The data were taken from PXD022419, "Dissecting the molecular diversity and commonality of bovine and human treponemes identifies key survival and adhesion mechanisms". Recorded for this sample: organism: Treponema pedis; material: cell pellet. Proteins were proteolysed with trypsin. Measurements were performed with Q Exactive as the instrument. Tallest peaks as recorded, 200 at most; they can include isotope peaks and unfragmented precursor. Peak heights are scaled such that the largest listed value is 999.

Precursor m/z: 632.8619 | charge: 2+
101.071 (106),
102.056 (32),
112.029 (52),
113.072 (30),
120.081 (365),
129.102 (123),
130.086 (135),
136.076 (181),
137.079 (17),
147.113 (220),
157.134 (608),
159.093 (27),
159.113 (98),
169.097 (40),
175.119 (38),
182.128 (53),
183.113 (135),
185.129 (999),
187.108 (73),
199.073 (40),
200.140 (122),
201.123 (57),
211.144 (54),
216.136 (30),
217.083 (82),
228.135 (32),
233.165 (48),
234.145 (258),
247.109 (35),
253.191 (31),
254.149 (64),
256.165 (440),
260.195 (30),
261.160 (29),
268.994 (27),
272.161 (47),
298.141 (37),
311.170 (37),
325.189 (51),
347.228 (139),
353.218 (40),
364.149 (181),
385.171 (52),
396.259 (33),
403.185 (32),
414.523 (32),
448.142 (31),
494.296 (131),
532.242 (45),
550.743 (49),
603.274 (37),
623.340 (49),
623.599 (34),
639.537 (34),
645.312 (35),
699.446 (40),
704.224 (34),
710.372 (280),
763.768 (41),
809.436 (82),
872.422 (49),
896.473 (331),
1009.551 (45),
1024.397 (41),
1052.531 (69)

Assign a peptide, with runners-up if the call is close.
IAALSVSEFISK - secure, 99%

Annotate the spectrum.
- 102.056: immonium E
- 120.081: immonium F
- 129.102: y1-H2O
- 130.086: y1-NH3
- 147.113: y1
- 157.134: a2
- 159.113: internal SV-CO
- 169.097: internal SV-H2O
- 183.113: internal LS-H2O
- 185.129: b2
- 187.108: internal SV
- 199.073: internal SE-H2O
- 201.123: internal LS
- 216.136: y2-H2O
- 217.083: internal SE
- 233.165: internal FI-CO
- 234.145: y2
- 254.149: internal ALS-H2O
- 256.165: b3
- 261.160: internal FI
- 272.161: internal ALS
- 347.228: y3
- 364.149: internal SEF
- 403.185: internal SVSE
- 494.296: y4
- 623.340: y5
- 710.372: y6
- 809.436: y7
- 896.473: y8
- 1009.551: y9

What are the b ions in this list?
b2 and b3.

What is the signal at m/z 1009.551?
m/z 1009.551 is y9: the last 9 residues (LSVSEFISK), charge 1+.

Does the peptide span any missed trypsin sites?
Missed cleavages: none.